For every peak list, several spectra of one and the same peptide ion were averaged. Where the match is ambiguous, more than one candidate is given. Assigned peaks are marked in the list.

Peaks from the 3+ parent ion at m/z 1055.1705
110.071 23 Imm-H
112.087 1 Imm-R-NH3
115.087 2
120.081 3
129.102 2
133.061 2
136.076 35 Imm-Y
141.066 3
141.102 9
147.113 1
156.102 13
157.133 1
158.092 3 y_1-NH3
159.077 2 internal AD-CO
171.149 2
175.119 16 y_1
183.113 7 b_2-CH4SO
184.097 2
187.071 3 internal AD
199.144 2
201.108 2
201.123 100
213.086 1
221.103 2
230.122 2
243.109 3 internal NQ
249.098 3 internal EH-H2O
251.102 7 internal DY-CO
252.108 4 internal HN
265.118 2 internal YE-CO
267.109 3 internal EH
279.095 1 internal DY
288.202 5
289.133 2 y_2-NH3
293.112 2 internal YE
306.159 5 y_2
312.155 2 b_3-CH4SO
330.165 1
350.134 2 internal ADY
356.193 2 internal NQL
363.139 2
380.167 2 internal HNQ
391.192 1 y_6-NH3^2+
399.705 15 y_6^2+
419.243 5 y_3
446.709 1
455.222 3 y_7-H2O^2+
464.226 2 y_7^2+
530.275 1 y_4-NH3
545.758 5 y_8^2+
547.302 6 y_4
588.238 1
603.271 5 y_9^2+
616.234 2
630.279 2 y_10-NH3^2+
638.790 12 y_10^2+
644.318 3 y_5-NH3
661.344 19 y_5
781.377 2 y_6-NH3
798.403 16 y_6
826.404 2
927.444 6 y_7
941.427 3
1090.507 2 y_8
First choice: M[Oxidation]VEVNAC[Carbamidomethyl]LKQLDNKDIADYEHNQLMR - good
Modified residues: oxidation on M1 and carbamidomethylation on C7; Protein: Phosphoenolpyruvate carboxylase (ppc, P00864); Position in protein: 151-176; Species: Escherichia coli; Stretches of unproven order: M1-I16

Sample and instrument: Species of origin: Escherichia coli. Fragment ions were generated by HCD.